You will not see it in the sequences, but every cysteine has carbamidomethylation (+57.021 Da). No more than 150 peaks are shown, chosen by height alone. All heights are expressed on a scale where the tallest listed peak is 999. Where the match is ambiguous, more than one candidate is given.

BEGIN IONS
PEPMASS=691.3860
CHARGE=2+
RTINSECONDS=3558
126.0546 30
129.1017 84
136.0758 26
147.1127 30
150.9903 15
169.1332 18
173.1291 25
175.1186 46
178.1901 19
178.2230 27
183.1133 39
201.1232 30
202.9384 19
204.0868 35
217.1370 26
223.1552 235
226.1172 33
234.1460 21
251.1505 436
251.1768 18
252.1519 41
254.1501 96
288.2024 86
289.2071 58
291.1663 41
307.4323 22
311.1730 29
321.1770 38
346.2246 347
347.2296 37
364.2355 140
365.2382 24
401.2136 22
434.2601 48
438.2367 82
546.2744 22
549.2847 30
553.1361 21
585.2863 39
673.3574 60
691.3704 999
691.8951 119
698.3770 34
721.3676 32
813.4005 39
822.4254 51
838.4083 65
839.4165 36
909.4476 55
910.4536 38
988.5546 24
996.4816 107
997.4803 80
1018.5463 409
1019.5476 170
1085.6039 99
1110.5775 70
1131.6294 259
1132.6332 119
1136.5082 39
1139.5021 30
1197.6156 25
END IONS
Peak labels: 129.10 is y1-H2O, 147.11 is y1, 173.13 is VT-CO internal, 183.11 is VT-H2O internal, 201.12 is VT internal, 223.16 is a2, 234.15 is y2, 251.15 is b2, 252.15 is b2 isotope, 321.18 is y3, 346.22 is b3-H2O, 347.23 is b3-H2O isotope, 364.24 is b3, 365.24 is b3 isotope, 434.26 is y4, 549.28 is y5, 585.29 is PVTTAD internal, 721.37 is y7, 822.43 is y8, 1018.55 is y10, 1019.55 is y10 isotope, 1131.63 is y11, 1132.63 is y11 isotope
Rank 1: HLLPVTTADLSSK (prob. 99%)
Modifications: none
Theoretical neutral mass: 1380.7613 Da
Precursor mass error: -2.8 ppm
Matched intensity: 50%
Protein match: Solute carrier family 35 member E1 (SLC35E1, Q96K37)
Species: Homo sapiens

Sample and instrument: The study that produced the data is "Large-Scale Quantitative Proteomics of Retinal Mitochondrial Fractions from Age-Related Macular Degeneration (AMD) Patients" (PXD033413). organism=Homo sapiens. Sample details: material: retinal pigment epithelium, organelle-enriched fraction; clinical group: no AMD (Minnesota Grading System stage 1). Proteins were proteolysed with trypsin. The mass spectrometer used for acquisition was Orbitrap Fusion Lumos.